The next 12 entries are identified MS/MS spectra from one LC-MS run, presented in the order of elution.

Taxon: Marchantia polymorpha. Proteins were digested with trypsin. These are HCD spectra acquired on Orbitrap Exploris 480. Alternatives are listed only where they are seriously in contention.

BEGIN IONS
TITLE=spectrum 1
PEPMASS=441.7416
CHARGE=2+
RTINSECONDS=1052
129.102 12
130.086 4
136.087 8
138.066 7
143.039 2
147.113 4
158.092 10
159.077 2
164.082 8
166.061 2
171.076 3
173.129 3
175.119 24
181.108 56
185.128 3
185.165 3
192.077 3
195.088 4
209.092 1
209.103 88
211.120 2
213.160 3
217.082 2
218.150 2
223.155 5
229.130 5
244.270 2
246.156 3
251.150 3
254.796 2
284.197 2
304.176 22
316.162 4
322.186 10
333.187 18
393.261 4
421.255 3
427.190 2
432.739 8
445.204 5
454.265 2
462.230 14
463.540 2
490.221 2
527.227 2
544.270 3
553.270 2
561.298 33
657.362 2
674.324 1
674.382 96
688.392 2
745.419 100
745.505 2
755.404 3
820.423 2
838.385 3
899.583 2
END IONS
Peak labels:
158.092: y1-NH3
159.077: internal-SA
175.119: y1
181.108: a2
185.128: internal-AL
185.165: internal-LV-CO
209.103: b2
213.160: internal-LV
217.082: internal-ES
229.130: y2-NH3
246.156: y2
284.197: internal-ALV
304.176: b3-H2O
316.162: y3-NH3
322.186: b3
333.187: y3
393.261: a4
421.255: b4
432.739: p-H2O^2
445.204: y4-NH3
462.230: y4
544.270: y5-NH3
561.298: y5
657.362: y6-NH3
674.382: y6
745.419: y7
Assignment: HALVESAR (almost certain)
Error: -3.7 ppm; Observed mass: 881.469 Da

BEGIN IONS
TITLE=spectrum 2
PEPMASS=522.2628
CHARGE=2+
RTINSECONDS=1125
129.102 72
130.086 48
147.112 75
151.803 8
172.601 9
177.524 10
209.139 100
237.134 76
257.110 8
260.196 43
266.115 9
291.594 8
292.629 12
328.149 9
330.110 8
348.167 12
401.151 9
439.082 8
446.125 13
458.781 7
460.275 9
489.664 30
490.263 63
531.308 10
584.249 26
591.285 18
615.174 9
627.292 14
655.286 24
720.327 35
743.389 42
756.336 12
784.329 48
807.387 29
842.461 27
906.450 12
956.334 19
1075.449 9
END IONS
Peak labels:
129.102: y1-H2O
130.086: y1-NH3
147.112: y1
209.139: a2
237.134: b2
257.110: b4^2
260.196: y2
292.629: b5^2
328.149: b6^2
348.167: b3-H2O
460.275: y4
490.263: p-CH4SO^2
531.308: y5
584.249: b5
591.285: b6-CH4SO
627.292: a6
655.286: b6
720.327: b7-CH4SO
743.389: y7-CH4SO
756.336: a7
784.329: b7
807.387: y7
842.461: y8-CH4SO
906.450: y8
Assignment: HVEM(ox)AAEIK (almost certain)
Error: -0.7 ppm; Observed mass: 1042.511 Da

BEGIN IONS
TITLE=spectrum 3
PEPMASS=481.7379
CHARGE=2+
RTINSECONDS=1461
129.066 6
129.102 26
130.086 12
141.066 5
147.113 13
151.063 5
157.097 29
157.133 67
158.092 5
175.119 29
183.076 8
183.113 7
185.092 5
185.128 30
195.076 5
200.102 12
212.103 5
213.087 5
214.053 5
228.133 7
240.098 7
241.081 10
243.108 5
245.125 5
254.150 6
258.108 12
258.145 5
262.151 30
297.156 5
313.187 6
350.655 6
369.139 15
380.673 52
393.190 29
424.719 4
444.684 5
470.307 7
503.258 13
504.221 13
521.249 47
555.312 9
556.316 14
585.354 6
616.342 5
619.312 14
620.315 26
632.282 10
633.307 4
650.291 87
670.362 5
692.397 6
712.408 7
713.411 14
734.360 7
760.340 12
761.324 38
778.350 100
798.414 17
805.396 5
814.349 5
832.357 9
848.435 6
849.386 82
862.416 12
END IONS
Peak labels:
157.133: a2
158.092: y1-NH3
175.119: y1
185.128: b2
200.102: internal-AQ
240.098: internal-QE-H2O
245.125: y2-NH3
258.108: internal-QE
262.151: y2
313.187: b3
380.673: y6-H2O^2
393.190: y3
504.221: y4-NH3
521.249: y4
632.282: y5-H2O
650.291: y5
760.340: y6-H2O
761.324: y6-NH3
778.350: y6
832.357: y7-NH3
849.386: y7
Assignment: LAQEQMSR (almost certain)
Error: -4.0 ppm; Organism: Marchantia polymorpha; Observed mass: 961.461 Da

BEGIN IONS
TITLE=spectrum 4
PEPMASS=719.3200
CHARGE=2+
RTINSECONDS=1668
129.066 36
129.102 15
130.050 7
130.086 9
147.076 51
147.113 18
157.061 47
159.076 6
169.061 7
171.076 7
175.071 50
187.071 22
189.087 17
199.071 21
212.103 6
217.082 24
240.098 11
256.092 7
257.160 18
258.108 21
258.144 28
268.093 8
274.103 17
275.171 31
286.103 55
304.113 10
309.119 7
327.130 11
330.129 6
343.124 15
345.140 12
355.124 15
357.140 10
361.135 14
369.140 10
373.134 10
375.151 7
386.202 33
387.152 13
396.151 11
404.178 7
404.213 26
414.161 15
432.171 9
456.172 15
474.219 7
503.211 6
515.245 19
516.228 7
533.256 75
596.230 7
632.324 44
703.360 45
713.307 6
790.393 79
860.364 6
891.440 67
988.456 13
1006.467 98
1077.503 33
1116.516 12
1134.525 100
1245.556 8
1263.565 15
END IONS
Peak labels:
129.066: internal-GA
129.102: y1-H2O
130.086: y1-NH3
147.076: a2
147.113: y1
157.061: b2-H2O
159.076: internal-SA
169.061: internal-EG-H2O
171.076: internal-TS-H2O
175.071: b2
187.071: internal-EG
189.087: internal-TS
199.071: internal-SE-H2O
217.082: internal-SE
240.098: internal-EQ-H2O
256.092: internal-SEG-H2O
257.160: y2-H2O
258.108: internal-EQ
258.144: y2-NH3
274.103: internal-SEG
275.171: y2
286.103: b3-H2O
304.113: b3
343.124: b4-H2O
345.140: internal-SEGA
361.135: b4
369.140: internal-EEQ-H2O
373.134: internal-EGAD
375.151: internal-ADTS
386.202: y3-H2O
387.152: internal-EEQ
404.178: a5
404.213: y3
414.161: b5-H2O
432.171: b5
515.245: y4-H2O
516.228: y4-NH3
533.256: y4
632.324: y5
703.360: y6
790.393: y7
891.440: y8
988.456: y9-H2O
1006.467: y9
1077.503: y10
1116.516: y11-H2O
1134.525: y11
1245.556: y12-H2O
1263.565: y12
Assignment: SSEGADTSAVEEQK (almost certain)
Error: -0.9 ppm; Observed mass: 1436.625 Da

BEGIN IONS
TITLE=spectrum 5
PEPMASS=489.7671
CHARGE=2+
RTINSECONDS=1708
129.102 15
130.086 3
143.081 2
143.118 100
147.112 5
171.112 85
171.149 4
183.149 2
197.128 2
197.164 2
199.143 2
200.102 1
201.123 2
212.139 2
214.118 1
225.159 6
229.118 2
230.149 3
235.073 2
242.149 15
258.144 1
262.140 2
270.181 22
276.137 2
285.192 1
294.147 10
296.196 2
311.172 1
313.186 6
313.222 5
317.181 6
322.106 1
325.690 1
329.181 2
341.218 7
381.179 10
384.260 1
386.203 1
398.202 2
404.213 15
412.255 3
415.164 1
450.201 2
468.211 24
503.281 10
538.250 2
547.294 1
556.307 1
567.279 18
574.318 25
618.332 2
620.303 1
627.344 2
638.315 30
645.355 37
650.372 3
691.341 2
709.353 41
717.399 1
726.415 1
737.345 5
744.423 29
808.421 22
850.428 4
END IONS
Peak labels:
129.102: y1-H2O
130.086: y1-NH3
143.081: internal-AA
143.118: a2
147.112: y1
171.112: b2
171.149: internal-VV-CO
199.143: internal-VV
230.149: y2-CH4SO
235.073: internal-SM(ox)
242.149: internal-VAA
258.144: internal-AVS
270.181: b3
276.137: y2-H2O
294.147: y2
313.222: a4
317.181: y3-CH4SO
322.106: internal-SSM(ox)
329.181: internal-AAVS
341.218: b4
381.179: y3
384.260: a5
404.213: y4-CH4SO
412.255: b5
450.201: y4-H2O
468.211: y4
503.281: y5-CH4SO
567.279: y5
574.318: y6-CH4SO
620.303: y6-H2O
638.315: y6
645.355: y7-CH4SO
691.341: y7-H2O
709.353: y7
744.423: y8-CH4SO
808.421: y8
Assignment: AVVAAVSSM(ox)K (almost certain)
Error: -2.0 ppm; Organism: Marchantia polymorpha; Observed mass: 977.520 Da

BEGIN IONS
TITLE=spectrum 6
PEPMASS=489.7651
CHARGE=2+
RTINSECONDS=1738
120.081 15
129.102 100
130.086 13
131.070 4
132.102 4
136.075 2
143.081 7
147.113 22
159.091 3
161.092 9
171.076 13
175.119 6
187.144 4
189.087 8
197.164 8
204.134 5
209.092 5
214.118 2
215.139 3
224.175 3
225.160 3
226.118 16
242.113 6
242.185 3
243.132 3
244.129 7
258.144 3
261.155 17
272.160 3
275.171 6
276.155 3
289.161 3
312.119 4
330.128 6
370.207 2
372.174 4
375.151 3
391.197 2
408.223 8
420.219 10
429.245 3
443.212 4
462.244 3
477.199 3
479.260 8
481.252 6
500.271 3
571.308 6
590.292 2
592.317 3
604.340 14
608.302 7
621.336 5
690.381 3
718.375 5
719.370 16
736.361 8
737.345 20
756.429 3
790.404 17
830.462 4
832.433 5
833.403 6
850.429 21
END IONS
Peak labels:
120.081: Imm-F
129.102: y1-H2O
130.086: y1-NH3
147.113: y1
224.175: b2-H2O
225.160: b2-NH3
242.185: b2
244.129: y2-NH3
261.155: y2
312.119: internal-EEA-H2O
330.128: internal-EEA
372.174: internal-LEE
391.197: y3-NH3
408.223: y3
443.212: internal-LEEA
477.199: internal-EEAF
479.260: y4
481.252: p-NH3^2
500.271: b4
571.308: b5
590.292: y5-H2O
608.302: y5
690.381: a6
718.375: b6
737.345: y6
833.403: y7-NH3
850.429: y7
Assignment: KLEEAFNK (almost certain)
Error: -2.6 ppm; Observed mass: 977.516 Da
Further peaks fit a co-eluting peptide: STADLASTGR/2 at m/z 489.74, with y1 175.119, b2 189.087, b4 375.151, y4 420.219, y6 604.340, y7 719.370, y8 790.404

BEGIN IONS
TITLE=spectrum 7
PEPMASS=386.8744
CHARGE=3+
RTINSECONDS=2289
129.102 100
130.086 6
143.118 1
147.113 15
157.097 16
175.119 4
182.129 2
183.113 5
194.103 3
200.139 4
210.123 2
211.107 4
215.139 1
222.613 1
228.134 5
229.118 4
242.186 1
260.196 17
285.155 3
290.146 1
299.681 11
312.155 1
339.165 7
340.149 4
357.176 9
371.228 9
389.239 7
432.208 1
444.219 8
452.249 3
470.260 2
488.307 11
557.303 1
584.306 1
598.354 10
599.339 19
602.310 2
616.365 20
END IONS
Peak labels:
175.119: y1
194.103: y3^2
222.613: y4^2
290.146: y2
432.208: b4
444.219: y4
557.303: y5
584.306: b6-H2O
602.310: b6
Assignment: SKTDLGLGPDR (highly likely)
Error: -2.3 ppm; Organism: Marchantia polymorpha; Observed mass: 1157.601 Da

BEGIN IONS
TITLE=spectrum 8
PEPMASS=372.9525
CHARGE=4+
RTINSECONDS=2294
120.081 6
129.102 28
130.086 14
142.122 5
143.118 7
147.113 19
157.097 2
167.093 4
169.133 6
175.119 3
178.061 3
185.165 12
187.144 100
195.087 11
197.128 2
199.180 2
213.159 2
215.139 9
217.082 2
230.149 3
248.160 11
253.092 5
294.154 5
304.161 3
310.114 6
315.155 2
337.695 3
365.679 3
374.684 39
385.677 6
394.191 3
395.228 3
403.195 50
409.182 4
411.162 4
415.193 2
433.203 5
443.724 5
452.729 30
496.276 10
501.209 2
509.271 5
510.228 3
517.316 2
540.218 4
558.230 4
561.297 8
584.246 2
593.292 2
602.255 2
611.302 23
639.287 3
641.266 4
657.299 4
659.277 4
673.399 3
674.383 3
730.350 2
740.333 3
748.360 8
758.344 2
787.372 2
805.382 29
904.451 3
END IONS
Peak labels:
175.119: y1
304.161: y2
337.695: y5^2
415.193: y3-H2O
433.203: y3
561.297: y4
674.383: y5
Assignment: LKTDDELIKEER (highly likely)
Error: -1.5 ppm; Organism: Marchantia polymorpha; Observed mass: 1487.781 Da

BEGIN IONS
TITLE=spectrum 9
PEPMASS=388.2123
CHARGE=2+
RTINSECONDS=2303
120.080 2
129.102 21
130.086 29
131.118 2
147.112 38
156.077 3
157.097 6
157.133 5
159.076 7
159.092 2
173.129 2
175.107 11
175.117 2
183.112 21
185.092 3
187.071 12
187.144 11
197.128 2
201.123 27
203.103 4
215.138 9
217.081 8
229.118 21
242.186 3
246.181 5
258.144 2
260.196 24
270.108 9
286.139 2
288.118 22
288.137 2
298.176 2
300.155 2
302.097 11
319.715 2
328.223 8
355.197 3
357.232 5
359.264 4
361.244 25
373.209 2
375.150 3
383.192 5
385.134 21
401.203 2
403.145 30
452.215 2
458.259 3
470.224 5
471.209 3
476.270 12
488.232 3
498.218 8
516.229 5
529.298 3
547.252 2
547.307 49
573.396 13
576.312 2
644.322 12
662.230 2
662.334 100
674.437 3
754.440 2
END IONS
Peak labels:
129.102: y1-H2O
130.086: y1-NH3
147.112: y1
159.076: internal-DA-CO
187.071: internal-DA
187.144: internal-TL-CO
197.128: internal-TL-H2O
201.123: a2
215.138: internal-TL
217.081: internal-DT
229.118: b2
242.186: y2-H2O
260.196: y2
270.108: internal-ADT-H2O
288.118: internal-ADT
300.155: b3
302.097: internal-DAD
361.244: y3
401.203: internal-ADTL
403.145: internal-DADT
458.259: y4-H2O
476.270: y4
488.232: a5
498.218: b5-H2O
516.229: b5
529.298: y5-H2O
547.307: y5
644.322: y6-H2O
662.334: y6
Assignment: LDADTLK (almost certain)
Error: -2.9 ppm; Observed mass: 774.410 Da

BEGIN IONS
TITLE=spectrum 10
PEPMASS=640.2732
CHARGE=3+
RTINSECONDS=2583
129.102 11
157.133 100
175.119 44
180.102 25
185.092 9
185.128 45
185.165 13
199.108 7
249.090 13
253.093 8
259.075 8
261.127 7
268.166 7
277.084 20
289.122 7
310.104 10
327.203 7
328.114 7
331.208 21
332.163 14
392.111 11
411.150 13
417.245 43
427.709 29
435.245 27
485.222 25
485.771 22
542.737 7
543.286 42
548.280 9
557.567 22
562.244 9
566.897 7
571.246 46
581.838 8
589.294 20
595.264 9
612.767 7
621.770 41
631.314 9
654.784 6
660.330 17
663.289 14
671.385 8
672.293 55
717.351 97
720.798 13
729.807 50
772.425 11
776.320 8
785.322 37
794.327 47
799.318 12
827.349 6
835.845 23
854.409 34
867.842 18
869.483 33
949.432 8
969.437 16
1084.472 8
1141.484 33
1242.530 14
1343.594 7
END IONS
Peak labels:
157.133: a2
175.119: y1
185.128: b2
249.090: internal-M(ox)E-CO
253.093: internal-DH
259.075: internal-M(ox)E-H2O
261.127: internal-LM(ox)
268.166: b3-CH4SO
277.084: internal-M(ox)E
332.163: b3
392.111: internal-M(ox)ED
417.245: y3
427.709: y8^2
485.222: y9^2
542.737: y10^2
562.244: y11-H2O^2
571.246: y11^2
589.294: y5
612.767: y12-H2O^2
621.770: y12^2
660.330: y6
663.289: y13-H2O^2
672.293: y13^2
717.351: y7
720.798: y14-H2O^2
729.807: y14^2
785.322: y15-H2O^2
794.327: y15^2
799.318: b16-H2O^2
835.845: y16-CH4SO^2
854.409: y8
867.842: y16^2
969.437: y9
1084.472: y10
1141.484: y11
1242.530: y12
Assignment: ALM(ox)EDTTGDDHGAGDLER (almost certain)
Error: -1.7 ppm; Organism: Marchantia polymorpha; Observed mass: 1917.798 Da

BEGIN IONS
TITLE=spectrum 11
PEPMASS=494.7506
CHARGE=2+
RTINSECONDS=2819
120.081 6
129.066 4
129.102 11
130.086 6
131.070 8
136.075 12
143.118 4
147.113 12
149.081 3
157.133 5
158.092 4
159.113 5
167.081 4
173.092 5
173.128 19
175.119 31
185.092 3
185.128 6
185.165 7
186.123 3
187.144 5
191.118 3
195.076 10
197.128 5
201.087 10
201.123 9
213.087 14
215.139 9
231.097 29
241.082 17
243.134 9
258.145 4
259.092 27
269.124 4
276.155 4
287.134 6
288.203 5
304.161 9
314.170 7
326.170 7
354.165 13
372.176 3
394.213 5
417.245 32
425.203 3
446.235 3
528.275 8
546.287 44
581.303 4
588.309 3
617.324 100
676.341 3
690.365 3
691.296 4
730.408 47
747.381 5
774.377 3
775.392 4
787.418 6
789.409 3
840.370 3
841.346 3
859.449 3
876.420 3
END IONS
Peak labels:
157.133: internal-IA-CO
158.092: y1-NH3
173.092: internal-AE-CO
175.119: y1
185.128: internal-IA
201.087: internal-AE
215.139: internal-EI-CO
231.097: a2
241.082: b2-H2O
243.134: internal-EI
259.092: b2
287.134: y2-NH3
304.161: y2
314.170: internal-EIA
354.165: b3-H2O
372.176: b3
417.245: y3
425.203: b4-H2O
528.275: y4-H2O
546.287: y4
617.324: y5
730.408: y6
859.449: y7
Assignment: EEIAEIER (almost certain)
Error: -0.6 ppm; Organism: Marchantia polymorpha; Observed mass: 987.487 Da

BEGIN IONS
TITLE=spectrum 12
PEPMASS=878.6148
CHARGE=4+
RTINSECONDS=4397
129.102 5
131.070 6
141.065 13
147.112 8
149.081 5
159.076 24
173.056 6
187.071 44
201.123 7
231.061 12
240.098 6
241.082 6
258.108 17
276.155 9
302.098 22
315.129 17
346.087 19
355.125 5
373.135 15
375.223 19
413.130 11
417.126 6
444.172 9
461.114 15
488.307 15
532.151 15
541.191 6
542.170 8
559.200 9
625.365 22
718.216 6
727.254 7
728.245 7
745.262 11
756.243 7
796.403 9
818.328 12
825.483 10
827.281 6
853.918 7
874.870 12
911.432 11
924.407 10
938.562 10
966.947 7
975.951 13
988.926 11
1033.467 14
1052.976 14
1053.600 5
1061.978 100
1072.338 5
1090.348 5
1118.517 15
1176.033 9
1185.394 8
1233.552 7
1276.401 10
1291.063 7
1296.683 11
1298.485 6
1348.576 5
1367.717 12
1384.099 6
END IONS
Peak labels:
129.102: y1-H2O
147.112: y1
159.076: a2
173.056: internal-DG
187.071: b2
201.123: internal-LS
231.061: internal-DD
240.098: internal-EQ-H2O
258.108: internal-EQ
276.155: y2
302.098: internal-EDG
315.129: b3
346.087: internal-DDD
355.125: internal-QED-H2O
373.135: internal-QED
375.223: y3
417.126: internal-ADDD
444.172: b4
461.114: internal-DDDD
488.307: y4
541.191: b5-H2O
542.170: b5-NH3
559.200: b5
625.365: y5
727.254: b7-H2O
728.245: b7-NH3
745.262: b7
796.403: y14^2
825.483: y7
853.918: y15^2
911.432: y16^2
938.562: y8
966.947: y17-H2O^2
975.951: y17^2
1033.467: y18^2
1052.976: y19-H2O^2
1053.600: y9
1061.978: y19^2
1118.517: y20^2
1176.033: y21^2
1233.552: y22^2
1276.401: b12
1291.063: y23^2
1296.683: y11
1348.576: y24^2
1367.717: y12
1384.099: y25^2
Assignment: GEQEDGEADDDDIGDEDDSHANEDLSLHIVEK (almost certain)
Error: -0.0 ppm; Observed mass: 3510.430 Da